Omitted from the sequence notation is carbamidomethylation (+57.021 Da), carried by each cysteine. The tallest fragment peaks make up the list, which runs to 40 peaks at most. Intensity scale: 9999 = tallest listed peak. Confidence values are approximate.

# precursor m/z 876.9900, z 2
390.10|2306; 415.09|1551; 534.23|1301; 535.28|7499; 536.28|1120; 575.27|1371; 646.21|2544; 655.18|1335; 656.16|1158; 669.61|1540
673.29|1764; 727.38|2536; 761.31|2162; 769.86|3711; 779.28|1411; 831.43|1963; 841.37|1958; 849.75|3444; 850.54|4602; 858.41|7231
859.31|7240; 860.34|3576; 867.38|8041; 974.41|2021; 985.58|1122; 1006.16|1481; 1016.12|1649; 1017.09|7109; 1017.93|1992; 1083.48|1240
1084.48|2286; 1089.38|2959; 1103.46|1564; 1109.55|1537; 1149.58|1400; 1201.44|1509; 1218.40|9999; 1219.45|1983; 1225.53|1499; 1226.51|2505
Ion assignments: 535.28 y5, 860.34 y8 +PLD, 974.41 y9 +N, 1089.38 y10 +D, 1225.53 y11 +K[Label:13C(6)15N(2)], 727.38 y13++ +DL, 415.09 b3 +WLD, 779.28 b6 +LK[Label:13C(6)15N(2)]D, 1103.46 b9 +NPL, 1218.40 b10 +D, 646.21 b5-H2O, 761.31 b6-H2O, 1201.44 b10-NH3, 536.28 y5 isotope, 1219.45 b10 isotope
Peptide: WLDLK[Label:13C(6)15N(2)]DNPLDPVLAK[Label:13C(6)15N(2)] - 0.90
Precursor mass error: -7.9 ppm | Share of listed intensity explained: 38% | Cleavages seen: 8 of 14 | Protein match: Leucine-rich repeat-containing protein 59 (LRRC59, Q96AG4) | Residues: 112-126 | Measured neutral mass: 1751.965 Da | Residues the ladder does not order: W1-L2, P8-L9, P11-K15

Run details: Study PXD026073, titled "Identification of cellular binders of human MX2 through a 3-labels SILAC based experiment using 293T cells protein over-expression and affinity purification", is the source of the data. Sample from Homo sapiens. Conditions of this sample: strain: 293T; material: cell lysate; extract: streptavidin affinity purification. Protein digestion was performed with trypsin. The experiment used LTQ Orbitrap Velos as its mass spectrometer. MS2 resolution: low (0.5 m/z tolerance).